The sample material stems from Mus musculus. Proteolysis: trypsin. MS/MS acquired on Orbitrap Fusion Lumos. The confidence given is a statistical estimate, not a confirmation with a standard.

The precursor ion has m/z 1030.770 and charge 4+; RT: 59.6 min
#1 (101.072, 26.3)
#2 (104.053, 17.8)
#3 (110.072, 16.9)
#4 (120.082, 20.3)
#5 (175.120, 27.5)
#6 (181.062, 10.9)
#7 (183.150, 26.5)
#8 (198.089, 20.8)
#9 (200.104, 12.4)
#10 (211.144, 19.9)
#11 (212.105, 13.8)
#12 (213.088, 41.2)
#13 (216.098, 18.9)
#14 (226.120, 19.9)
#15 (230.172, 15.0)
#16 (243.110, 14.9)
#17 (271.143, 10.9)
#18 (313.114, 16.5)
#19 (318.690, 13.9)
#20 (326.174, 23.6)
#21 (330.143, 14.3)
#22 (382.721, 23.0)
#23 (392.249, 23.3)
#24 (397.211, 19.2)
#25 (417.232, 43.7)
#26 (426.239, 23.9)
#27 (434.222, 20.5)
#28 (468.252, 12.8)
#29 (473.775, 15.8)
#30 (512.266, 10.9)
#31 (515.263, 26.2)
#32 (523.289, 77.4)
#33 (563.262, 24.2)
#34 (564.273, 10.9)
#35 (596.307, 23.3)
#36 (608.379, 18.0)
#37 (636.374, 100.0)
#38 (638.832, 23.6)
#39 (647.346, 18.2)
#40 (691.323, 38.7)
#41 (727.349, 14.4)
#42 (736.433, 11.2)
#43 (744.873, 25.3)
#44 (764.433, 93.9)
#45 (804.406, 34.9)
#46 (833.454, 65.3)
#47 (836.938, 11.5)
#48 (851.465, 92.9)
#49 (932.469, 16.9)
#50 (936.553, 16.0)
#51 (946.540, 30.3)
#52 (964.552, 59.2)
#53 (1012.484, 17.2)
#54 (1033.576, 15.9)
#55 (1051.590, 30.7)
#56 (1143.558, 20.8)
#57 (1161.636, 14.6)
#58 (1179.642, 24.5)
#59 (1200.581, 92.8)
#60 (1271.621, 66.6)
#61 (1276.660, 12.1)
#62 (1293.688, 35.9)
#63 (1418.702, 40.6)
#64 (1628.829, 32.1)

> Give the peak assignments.
y1 +R (175.120), y3 +QM (434.222), y4 +E (563.262), y5 +Q (691.323), y6 +L (804.406), y7 +Q (932.469), y8^2+ +P (515.263), y9 +N (1143.558), y10 +G (1200.581), y11 +A (1271.621), y12 +F (1418.702), y14 +PL (1628.829), b1 +[+304.2071]-S (392.249), b2 +M (523.289), b3 +L (636.374), b4 +Q (764.433), b5 +S (851.465), b6 +L (964.552), b7 +S (1051.590), b8 +Q (1179.642), b9 +N (1293.688), y8-NH3 (1012.484), b5-H2O (833.454), b6-H2O (946.540), b7-H2O (1033.576), b8-H2O (1161.636), b9-NH3 (1276.660), a3 (608.379), a4 (736.433), a6 (936.553), int(PL-CO) (183.150), int(QS-H2O) (198.089), int(AQ) (200.104), int(PL) (211.144), int(NP) (212.105), int(PD) (213.088), int(QS) (216.098), int(PQ) (226.120), int(QN) (243.110), int(AAQ) (271.143), int(PDL) (326.174), int(SQN) (330.143), int(PDLA) (397.211), int(PQLQE) (596.307), imm. Q (101.072), imm. M (104.053), imm. F (120.082)

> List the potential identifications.
[+304.2071]-SMLQSLSQNPDLAAQMMLNNPLFAGNPQLQEQMR
Assignment confidence: very high, 99%